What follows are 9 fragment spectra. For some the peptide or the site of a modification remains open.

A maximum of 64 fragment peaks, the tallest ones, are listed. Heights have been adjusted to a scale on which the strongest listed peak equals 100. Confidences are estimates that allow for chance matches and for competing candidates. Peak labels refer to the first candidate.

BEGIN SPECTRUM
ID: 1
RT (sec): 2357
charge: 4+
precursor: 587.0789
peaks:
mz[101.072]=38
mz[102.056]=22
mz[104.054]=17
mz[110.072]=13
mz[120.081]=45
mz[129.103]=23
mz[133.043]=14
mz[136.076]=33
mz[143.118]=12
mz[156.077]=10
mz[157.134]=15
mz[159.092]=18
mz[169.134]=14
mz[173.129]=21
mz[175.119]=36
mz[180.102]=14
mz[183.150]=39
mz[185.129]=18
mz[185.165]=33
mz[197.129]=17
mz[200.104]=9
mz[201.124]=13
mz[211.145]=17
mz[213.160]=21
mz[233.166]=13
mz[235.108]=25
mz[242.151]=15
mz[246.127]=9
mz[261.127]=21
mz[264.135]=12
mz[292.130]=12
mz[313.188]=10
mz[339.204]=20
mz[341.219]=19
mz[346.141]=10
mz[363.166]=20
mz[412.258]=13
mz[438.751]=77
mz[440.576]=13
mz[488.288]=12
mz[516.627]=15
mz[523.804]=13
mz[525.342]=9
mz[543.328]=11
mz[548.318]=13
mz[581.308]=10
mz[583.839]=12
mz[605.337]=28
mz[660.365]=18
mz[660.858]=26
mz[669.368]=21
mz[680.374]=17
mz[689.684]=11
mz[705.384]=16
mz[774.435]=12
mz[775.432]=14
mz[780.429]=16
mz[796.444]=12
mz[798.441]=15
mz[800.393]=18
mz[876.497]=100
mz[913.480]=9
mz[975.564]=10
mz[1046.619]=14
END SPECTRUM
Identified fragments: y1 (175.119), y4 (581.308), y5 (680.374), y7 (876.497), y7++ (438.751), y8 (975.564), y8++ (488.288), y9++ (523.804), y10++ (605.337), y11++ (669.368), y13++ (774.435), y13+++ (516.627), b2 (213.160), b3 (341.219), b4 (412.258), b5 (525.342), b8 (798.441), y11-H2O++ (660.365), y11-NH3++ (660.858), b8-H2O (780.429), a2 (185.165), internal AL-CO (157.134), internal VP-CO (169.134), internal PI-CO (183.150), internal AL (185.129), internal VP (197.129), internal QA (200.104), internal PI (211.145), internal YA (235.108), internal LQ (242.151), internal QY-CO (264.135), internal QY (292.130), internal LQA (313.188), internal PIQ (339.204), internal QYA (363.166), imm(Q) (101.072), imm(E) (102.056), imm(Y) (136.076)
Candidate: VLQALGSEPIQYAVPVVKYDR (prob. 0.99)
Mods: none
Mass error: +3.2 ppm
Intensity explained: 68%
Residues the ladder does not order: V1-L2, G6-E8, P9-I10, P15-V16, K18-D20

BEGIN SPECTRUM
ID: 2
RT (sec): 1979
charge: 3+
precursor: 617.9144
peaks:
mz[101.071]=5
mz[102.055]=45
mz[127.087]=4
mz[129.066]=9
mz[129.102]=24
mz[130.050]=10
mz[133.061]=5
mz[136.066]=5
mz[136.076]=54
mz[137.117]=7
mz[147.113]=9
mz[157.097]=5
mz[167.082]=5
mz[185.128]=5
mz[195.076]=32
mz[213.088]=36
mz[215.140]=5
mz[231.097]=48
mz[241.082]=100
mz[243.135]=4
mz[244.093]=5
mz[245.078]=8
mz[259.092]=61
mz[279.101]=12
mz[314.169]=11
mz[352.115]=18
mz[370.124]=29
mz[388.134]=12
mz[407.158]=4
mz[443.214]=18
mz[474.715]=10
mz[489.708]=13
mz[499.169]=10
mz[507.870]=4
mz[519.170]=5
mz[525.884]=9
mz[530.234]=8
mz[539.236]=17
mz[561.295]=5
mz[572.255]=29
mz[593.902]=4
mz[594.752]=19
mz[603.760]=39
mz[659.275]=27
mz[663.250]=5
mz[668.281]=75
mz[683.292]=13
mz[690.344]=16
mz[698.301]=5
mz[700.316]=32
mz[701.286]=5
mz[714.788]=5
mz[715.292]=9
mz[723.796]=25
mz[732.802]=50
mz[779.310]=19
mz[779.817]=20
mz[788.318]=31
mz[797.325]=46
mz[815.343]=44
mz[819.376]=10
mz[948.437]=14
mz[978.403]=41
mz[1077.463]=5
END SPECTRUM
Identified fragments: y1 (147.113), y4 (561.295), y5 (690.344), y6 (819.376), y7 (948.437), y7++ (474.715), y8 (1077.463), y8++ (539.236), y9++ (603.760), y10++ (668.281), y11++ (732.802), y12++ (797.325), b2 (259.092), b3 (388.134), y1-H2O (129.102), y8-H2O++ (530.234), y9-H2O++ (594.752), y10-H2O++ (659.275), y11-H2O++ (723.796), y12-H2O++ (788.318), b2-H2O (241.082), b3-H2O (370.124), b4-H2O (499.169), a1 (102.055), a2 (231.097)
Candidate: EEEEEEEEEEEREK (prob. 0.99)
Mods: none
Mass error: +2.0 ppm
Intensity explained: 58%
Residues the ladder does not order: E11-E13

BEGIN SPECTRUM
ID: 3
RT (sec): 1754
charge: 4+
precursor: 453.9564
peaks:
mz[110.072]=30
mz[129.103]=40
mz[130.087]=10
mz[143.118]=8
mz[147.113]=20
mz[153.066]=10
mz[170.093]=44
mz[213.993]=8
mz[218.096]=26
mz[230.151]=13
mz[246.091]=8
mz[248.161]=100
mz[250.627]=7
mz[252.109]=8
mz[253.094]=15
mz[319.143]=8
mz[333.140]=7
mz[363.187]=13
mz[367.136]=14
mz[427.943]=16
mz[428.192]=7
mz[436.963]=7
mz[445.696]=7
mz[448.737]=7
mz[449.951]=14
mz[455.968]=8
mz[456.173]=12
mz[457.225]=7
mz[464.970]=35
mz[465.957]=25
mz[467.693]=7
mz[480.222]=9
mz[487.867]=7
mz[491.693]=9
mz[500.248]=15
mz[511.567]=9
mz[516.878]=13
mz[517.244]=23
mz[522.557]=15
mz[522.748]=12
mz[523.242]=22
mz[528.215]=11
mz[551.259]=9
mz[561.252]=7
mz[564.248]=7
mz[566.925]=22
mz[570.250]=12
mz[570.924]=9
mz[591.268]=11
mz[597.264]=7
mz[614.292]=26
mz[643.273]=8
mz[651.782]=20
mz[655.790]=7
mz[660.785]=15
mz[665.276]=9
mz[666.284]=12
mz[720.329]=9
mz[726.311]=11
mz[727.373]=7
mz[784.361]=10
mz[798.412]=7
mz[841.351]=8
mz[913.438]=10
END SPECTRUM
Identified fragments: y1 (147.113), y2 (248.161), y3 (363.187), y4 (500.248), y4++ (250.627), y5 (614.292), y6 (727.373), y7 (798.412), y8 (913.438), y8++ (457.225), y9++ (522.748), y10++ (591.268), y11++ (655.790), y12+++ (480.222), y13++ (784.361), y13+++ (523.242), y14+++ (566.925), b2 (246.091), b13+++ (522.557), y1-H2O (129.103), y1-NH3 (130.087), y2-H2O (230.151), y5-NH3 (597.264), a2 (218.096), internal NH (252.109), internal HD (253.094), internal NHD (367.136), imm(H) (110.072)
Candidate: NMEKEHMDAINHDTK (prob. 0.99)
Mods: none
Mass error: +1.9 ppm
Intensity explained: 53%
Residues the ladder does not order: none

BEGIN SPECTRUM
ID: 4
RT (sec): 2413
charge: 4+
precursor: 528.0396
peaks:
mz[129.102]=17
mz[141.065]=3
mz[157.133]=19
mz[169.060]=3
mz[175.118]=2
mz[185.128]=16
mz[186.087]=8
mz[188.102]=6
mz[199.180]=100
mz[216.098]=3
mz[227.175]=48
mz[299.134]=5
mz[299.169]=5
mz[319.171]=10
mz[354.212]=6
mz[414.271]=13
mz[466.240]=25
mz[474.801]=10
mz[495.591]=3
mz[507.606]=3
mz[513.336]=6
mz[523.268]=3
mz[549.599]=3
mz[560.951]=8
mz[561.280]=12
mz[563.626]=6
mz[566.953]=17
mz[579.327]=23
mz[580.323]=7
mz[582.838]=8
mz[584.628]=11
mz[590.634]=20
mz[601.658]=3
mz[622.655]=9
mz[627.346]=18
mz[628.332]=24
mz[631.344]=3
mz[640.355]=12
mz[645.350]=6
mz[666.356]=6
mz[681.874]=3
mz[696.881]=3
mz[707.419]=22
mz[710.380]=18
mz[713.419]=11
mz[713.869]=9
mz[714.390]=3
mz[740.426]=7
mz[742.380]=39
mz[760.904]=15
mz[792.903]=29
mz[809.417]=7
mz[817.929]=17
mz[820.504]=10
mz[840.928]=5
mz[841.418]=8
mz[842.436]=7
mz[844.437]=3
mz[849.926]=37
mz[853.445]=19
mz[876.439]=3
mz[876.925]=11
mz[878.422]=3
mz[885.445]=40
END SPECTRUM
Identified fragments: y1 (175.118), y3 (319.171), y4 (466.240), y5 (579.327), y6 (707.419), y6++ (354.212), y7 (820.504), y8++ (474.801), y10++ (582.838), y11++ (640.355), y12++ (713.869), y13++ (742.380), y14++ (792.903), y15++ (849.926), y15+++ (566.953), y16++ (885.445), y16+++ (590.634), y17+++ (628.332), b2 (227.175), y11-H2O++ (631.344), y12-CH4SO++ (681.874), y13-CH4SO++ (710.380), y14-CH4SO++ (760.904), y15-CH4SO++ (817.929), y15-H2O++ (840.928), y15-NH3++ (841.418), y16-CH4SO++ (853.445), y16-H2O++ (876.439), y16-NH3++ (876.925), a2 (199.180), internal IA-CO (157.133), internal IA (185.128), internal AN (186.087), internal NT-CO (188.102), internal NT (216.098), internal IAN (299.169)
Candidate: ILIANTGM[Oxidation]DTDKIKIFGSR (prob. 0.99)
Mods: oxidation on M8
Mass error: -0.3 ppm
Intensity explained: 78%
Residues the ladder does not order: T10-D11, G17-S18

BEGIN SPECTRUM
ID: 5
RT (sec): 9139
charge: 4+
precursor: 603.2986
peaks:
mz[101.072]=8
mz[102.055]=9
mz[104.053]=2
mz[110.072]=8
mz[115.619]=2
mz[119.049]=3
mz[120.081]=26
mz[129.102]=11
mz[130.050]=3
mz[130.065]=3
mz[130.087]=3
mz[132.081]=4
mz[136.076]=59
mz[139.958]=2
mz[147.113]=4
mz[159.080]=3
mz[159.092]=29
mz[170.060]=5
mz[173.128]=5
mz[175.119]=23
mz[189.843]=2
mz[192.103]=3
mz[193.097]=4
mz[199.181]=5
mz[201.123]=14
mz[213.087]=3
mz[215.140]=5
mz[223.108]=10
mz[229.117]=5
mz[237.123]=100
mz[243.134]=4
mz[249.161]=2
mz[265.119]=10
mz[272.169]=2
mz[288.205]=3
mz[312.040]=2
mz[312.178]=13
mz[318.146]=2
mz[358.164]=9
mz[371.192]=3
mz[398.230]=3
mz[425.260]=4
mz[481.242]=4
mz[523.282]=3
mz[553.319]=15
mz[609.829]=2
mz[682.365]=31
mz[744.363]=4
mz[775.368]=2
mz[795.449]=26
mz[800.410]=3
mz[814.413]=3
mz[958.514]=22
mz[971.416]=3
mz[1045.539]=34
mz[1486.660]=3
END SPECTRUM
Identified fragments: y1 (175.119), y2 (312.178), y3 (425.260), y4 (553.319), y5 (682.365), y6 (795.449), y6++ (398.230), y7 (958.514), y8 (1045.539), y8++ (523.282), b2 (265.119), a2 (237.123), internal SL-CO (173.128), internal SL (201.123), internal LE-CO (215.140), internal LE (243.134), internal LEQ (371.192), imm(Q) (101.072), imm(E) (102.055), imm(H) (110.072), imm(Y) (136.076), imm(W) (159.092)
Candidate: TYWEDNKN[Deamidated]SLISYLEQIHR (prob. 0.50); TYWEDN[Deamidated]KNSLISYLEQIHR (prob. 0.45)
These differ only in where the modification sits.

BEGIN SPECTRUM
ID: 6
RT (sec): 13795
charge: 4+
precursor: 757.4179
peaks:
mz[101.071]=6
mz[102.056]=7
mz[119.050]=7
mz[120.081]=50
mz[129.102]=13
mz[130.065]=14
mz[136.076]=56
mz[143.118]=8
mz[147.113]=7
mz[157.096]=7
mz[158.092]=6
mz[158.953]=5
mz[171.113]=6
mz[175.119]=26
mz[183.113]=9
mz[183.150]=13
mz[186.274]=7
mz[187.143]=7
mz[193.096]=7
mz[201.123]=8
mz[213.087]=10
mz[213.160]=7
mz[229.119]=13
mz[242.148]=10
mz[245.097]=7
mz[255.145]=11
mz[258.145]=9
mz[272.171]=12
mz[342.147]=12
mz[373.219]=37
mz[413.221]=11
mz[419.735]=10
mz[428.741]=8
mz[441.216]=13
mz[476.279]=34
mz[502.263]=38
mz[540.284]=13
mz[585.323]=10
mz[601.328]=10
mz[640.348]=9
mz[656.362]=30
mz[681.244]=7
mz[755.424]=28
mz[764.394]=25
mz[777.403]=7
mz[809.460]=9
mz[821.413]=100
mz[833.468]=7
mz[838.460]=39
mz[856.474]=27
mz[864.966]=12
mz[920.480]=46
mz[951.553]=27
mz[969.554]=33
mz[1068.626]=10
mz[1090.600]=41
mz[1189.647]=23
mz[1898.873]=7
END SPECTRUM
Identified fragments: y1 (175.119), y2 (272.171), y3 (373.219), y4 (502.263), y5 (601.328), y6 (764.394), y7 (821.413), y8 (920.480), y11 (1189.647), y16++ (864.966), b2 (258.145), b5 (585.323), b6 (656.362), b7 (755.424), b8 (856.474), b8++ (428.741), b9 (969.554), b10 (1068.626), y1-NH3 (158.092), y2-NH3 (255.145), b8-H2O (838.460), b8-H2O++ (419.735), b9-H2O (951.553), b9-H2O++ (476.279), internal VG-CO (129.102), internal AV-CO (143.118), internal VG (157.096), internal AV (171.113), internal VT-H2O (183.113), internal VT (201.123), internal IV (213.160), internal EV (229.119), internal PM[Oxidation] (245.097), internal PPM[Oxidation] (342.147), internal PPM[Oxidation]V (441.216), internal PPM[Oxidation]VV (540.284), imm(E) (102.056), imm(Y) (136.076)
Candidate: KEVVEAVTIVETPPM[Oxidation]VVVGIVGYVETPR (prob. 0.99)
Mods: oxidation on M15
Mass error: +0.5 ppm
Intensity explained: 77%
Residues the ladder does not order: K1-E2, V3-E5, E11-T12, P13-V17, V18-I20

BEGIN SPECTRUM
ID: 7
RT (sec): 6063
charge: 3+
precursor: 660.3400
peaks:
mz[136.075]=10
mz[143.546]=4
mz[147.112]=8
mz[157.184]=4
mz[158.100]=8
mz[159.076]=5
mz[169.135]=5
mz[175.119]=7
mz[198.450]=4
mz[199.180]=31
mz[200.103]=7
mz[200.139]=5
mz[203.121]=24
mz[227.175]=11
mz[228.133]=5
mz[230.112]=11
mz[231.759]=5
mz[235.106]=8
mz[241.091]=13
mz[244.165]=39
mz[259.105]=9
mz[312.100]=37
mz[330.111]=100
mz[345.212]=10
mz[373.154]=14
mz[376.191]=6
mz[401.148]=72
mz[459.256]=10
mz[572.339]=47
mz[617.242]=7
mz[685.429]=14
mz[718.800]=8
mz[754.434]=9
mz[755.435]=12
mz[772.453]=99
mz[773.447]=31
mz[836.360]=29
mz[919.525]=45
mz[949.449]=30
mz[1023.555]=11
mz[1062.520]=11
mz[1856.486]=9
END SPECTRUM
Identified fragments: y1 (147.112), y2 (244.165), y3 (345.212), y4 (459.256), y5 (572.339), y6 (685.429), y7 (772.453), y8 (919.525), b2 (200.103), y7-NH3 (755.435)
Candidate: QADRRQSM[Oxidation]AFSILNTPK (prob. 0.99)
Mods: oxidation on M8
Mass error: -3.7 ppm
Intensity explained: 35%
Residues the ladder does not order: Q1-A2, D3-A9

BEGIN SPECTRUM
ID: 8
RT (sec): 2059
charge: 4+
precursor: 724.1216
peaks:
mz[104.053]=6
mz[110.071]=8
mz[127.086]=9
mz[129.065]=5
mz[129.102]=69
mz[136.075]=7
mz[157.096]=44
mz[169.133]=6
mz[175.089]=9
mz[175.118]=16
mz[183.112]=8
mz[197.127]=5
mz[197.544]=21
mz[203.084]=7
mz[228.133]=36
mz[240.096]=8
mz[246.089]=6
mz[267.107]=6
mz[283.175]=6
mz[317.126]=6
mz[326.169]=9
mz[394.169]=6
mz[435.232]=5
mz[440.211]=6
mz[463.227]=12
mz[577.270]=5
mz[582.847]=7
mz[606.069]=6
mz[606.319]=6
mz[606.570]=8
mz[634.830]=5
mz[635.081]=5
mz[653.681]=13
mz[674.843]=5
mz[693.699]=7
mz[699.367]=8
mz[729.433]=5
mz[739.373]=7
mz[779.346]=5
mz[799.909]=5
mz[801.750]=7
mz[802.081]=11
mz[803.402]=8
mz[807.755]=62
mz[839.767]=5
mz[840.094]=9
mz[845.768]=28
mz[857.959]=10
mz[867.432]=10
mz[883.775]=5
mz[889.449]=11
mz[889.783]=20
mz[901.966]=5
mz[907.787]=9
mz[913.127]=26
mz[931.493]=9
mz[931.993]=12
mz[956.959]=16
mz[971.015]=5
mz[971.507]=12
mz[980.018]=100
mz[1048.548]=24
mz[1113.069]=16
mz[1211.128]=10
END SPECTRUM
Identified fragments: y1 (175.118), y6 (729.433), y10++ (582.847), y16++ (857.959), y17++ (931.493), y18++ (980.018), y18+++ (653.681), y19++ (1048.548), y19+++ (699.367), y20++ (1113.069), y22++ (1211.128), y22+++ (807.755), y23+++ (845.768), y24+++ (889.449), y25+++ (913.127), b2 (157.096), b3 (228.133), y18-H2O++ (971.015), y18-NH3++ (971.507), a2 (129.102), internal PV-CO (169.133), internal AM-CO (175.089), internal PV (197.127), internal AM (203.084), internal MN (246.089), internal EH (267.107), internal GKP (283.175), internal AMN (317.126), internal PVE (326.169), internal NPVE (440.211), internal PVEH (463.227), imm(M) (104.053), imm(H) (110.071), y24+++ isotope (889.783), y17++ isotope (931.993)
Candidate: GVAMNPVEHPFGGGNHQHIGKPSTIRR (prob. 0.90)
Mods: none
Mass error: -3.6 ppm
Intensity explained: 75%
Residues the ladder does not order: G1-V2, P6-V7, G12-Q17, H18-K21, P22-R26

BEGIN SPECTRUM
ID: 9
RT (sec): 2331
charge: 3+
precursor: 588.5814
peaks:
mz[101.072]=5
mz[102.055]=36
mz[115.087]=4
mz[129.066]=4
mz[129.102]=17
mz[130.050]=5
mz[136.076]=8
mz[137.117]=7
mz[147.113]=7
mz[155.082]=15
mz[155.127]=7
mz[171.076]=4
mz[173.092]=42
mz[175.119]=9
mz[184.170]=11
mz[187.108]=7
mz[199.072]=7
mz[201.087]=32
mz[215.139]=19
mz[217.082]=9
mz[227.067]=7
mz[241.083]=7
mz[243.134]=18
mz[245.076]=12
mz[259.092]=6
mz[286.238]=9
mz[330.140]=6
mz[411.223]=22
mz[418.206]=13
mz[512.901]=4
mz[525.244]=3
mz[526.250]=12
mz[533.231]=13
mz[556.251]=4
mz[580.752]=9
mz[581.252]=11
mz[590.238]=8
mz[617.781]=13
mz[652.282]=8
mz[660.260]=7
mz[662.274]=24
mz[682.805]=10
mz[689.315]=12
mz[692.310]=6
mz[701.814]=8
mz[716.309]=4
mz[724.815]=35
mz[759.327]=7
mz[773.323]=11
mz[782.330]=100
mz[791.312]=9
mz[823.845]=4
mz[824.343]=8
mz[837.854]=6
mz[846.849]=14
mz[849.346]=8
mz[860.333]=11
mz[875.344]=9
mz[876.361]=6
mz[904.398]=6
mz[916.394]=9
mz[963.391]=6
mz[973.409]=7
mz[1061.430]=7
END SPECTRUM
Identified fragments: y1 (175.119), y3 (418.206), y4 (533.231), y5 (662.274), y6 (791.312), y7 (904.398), y12++ (724.815), y13++ (782.330), y14++ (846.849), b2 (201.087), b8 (860.333), b9 (973.409), y12-NH3++ (716.309), y13-H2O++ (773.323), y14-H2O++ (837.854), a2 (173.092), internal LE-CO (215.139), internal EN[Deamidated]-CO (217.082), internal EN[Deamidated]-H2O (227.067), internal EE-H2O (241.083), internal LE (243.134), internal EN[Deamidated] (245.076), internal EE (259.092), imm(E) (102.055)
Candidate: AEN[Deamidated]GERSDLEEDNER (prob. 0.99)
Mods: deamidation on N3
Mass error: -1.0 ppm
Intensity explained: 58%
Residues the ladder does not order: G4-D8, N13-E14

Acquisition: The sample under study is from Homo sapiens. Digestion was done with trypsin. Fragmentation method: HCD.